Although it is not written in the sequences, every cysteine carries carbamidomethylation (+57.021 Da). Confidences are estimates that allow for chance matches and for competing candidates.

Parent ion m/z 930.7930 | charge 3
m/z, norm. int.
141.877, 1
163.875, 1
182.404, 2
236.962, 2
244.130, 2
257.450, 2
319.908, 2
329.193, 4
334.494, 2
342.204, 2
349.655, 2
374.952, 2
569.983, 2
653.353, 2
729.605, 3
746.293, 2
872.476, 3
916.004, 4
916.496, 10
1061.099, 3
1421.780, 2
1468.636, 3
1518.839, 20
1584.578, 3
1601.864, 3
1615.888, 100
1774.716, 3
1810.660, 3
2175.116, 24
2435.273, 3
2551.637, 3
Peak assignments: y3 (329.19), y14 (1421.78), y15 (1518.84), y16 (1615.89), y18²⁺ (872.48), y19²⁺ (916.00), y22 (2175.12)
Proposed peptide: SDGGDALSEQSGAPPPSTLVQGPQGKPGR (90%)
Modified residues: none; Matched intensity: 73%; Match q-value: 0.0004; Order taken from the database: S1-L7, S8-Q10, G12-A13, P16-K26, P27-R29

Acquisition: Species of origin: Mus musculus. The study identifies RNA sequence elements in mouse 3′ UTRs that direct transcripts to neurites, using a massively parallel reporter assay in neuronal cell lines. Proteins binding the identified localization elements were found by pull-down with desthiobiotinylated RNA probes from lysates of differentiated CAD or N2a cells, followed by LC-MS/MS. Experimental condition: material: RNA pull-down eluate from differentiated neuronal cell lysate; extract: desthiobiotinylated RNA affinity purification. Digestion was done with trypsin. Source instrument: Q Exactive HF. Fragment peaks have been charge-reduced to 1+ wherever their charge could be determined.